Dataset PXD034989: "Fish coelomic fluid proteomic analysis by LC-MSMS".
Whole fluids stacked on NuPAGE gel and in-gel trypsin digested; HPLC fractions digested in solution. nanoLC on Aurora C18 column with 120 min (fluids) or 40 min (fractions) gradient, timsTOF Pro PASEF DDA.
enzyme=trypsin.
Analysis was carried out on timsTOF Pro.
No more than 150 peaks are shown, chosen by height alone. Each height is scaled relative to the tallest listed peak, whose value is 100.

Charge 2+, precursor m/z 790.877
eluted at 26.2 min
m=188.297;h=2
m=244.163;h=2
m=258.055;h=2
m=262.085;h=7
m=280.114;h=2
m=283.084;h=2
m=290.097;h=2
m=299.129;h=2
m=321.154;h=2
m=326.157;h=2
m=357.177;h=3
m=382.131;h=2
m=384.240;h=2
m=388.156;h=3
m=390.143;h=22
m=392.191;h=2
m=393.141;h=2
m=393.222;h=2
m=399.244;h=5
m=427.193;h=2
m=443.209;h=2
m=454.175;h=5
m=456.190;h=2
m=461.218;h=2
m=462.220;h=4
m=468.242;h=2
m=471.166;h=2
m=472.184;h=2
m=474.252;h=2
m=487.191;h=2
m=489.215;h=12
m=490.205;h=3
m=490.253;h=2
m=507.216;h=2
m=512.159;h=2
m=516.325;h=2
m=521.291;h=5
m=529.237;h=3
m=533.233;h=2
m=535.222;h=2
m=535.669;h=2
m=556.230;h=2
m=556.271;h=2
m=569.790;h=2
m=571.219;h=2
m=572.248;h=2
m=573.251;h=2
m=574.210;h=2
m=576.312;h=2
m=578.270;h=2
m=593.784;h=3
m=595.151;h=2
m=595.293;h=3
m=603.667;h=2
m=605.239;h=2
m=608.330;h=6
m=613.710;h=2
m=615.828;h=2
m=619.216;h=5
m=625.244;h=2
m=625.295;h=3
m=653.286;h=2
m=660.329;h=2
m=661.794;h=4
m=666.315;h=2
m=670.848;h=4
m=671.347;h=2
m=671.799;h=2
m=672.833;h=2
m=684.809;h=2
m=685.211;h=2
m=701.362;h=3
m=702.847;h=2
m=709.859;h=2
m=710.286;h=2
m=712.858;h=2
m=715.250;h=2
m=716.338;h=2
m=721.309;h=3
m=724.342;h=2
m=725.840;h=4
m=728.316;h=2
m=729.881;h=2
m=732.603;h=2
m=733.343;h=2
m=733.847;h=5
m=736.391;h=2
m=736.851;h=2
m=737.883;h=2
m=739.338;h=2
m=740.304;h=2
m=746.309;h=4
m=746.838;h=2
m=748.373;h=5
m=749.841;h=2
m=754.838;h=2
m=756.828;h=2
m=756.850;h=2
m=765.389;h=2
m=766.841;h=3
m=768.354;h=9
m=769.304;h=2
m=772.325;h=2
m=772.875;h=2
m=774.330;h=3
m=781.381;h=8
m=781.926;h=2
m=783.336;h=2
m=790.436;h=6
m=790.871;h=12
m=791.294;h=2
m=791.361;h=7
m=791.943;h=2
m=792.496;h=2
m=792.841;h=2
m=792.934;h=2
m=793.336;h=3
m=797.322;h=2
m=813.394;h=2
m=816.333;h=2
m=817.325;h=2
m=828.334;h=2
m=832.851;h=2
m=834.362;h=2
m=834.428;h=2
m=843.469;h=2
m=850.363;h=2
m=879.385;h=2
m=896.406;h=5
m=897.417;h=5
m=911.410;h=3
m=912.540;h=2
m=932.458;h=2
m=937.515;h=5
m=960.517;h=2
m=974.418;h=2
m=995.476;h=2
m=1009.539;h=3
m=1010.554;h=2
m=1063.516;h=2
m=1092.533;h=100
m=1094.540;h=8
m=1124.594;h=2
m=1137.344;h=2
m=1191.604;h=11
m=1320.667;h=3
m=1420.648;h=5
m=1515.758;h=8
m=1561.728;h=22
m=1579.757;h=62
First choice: TC(+57.02)QVPVQC(+57.02)SSSSIK - very strong, 99%
Modifications: carbamidomethylation on C2 and carbamidomethylation on C8
Share of listed intensity explained: 34%
Cleavages seen: 8 of 13
Stretches of unproven order: T1-C2, S10-K14
Explained peaks: 262.085 -> b2, 390.143 -> b3, 461.218 -> a4, 472.184 -> b4-17, 489.215 -> b4, 521.291 -> y5, 572.248 -> int(PVQC(+57.02)S), 573.251 -> int(PVQC(+57.02)S) iso1, 608.330 -> y6, 660.329 -> y12^2, 768.354 -> y7, 790.871 -> p^2, 813.394 -> b7, 879.385 -> y8-17, 896.406 -> y8, 897.417 -> y8 iso1, 995.476 -> y9, 1092.533 -> y10, 1191.604 -> y11